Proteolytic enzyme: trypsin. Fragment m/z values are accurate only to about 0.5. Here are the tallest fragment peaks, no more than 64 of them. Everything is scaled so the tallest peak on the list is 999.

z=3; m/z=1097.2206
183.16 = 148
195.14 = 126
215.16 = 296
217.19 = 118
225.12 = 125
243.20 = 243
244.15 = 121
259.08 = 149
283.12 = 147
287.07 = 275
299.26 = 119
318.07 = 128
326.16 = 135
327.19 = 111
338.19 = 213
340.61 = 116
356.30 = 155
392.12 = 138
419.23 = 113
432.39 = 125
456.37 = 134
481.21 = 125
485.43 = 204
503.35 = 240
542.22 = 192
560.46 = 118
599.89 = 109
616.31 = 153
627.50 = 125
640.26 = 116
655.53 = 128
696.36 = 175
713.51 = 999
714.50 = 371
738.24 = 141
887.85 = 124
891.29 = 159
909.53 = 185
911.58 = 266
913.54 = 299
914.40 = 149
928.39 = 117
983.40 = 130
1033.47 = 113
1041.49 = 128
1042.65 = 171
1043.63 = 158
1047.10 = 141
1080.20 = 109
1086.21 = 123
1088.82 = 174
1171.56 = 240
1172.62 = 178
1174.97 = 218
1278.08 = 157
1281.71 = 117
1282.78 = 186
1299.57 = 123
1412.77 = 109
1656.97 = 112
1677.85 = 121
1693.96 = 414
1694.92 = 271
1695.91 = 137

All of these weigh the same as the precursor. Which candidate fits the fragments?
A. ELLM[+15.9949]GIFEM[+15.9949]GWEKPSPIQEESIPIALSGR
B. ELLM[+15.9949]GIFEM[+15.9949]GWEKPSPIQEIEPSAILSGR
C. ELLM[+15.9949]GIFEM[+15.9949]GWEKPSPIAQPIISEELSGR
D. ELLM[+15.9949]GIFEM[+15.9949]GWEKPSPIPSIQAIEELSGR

A; ELLM[+15.9949]GIFEM[+15.9949]GWEKPSPIQEESIPIALSGR. The b and y ion matches total 15 for A, 13 for B, 11 for C and 11 for D.

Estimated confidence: 0.99
Labelled peaks:
- 215.16: a2 or y2-NH3
- 225.12: b2-H2O
- 243.20: b2
- 338.19: b3-H2O
- 356.30: b3
- 432.39: y4
- 485.43: y5-H2O or b4-H2O
- 503.35: y5 or b4
- 542.22: b5-H2O
- 560.46: b5
- 616.31: y6
- 713.51: y7
- 714.50: y7 isotope
- 891.29: b15²⁺
- 911.58: y17²⁺
- 913.54: y9
- 914.40: y9 isotope
- 1042.65: y10
- 1088.82: y20-H2O²⁺
- 1171.56: y11 or y21²⁺
- 1281.71: y12-H2O
- 1412.77: y13
- 1693.96: y16
- 1694.92: y16 isotope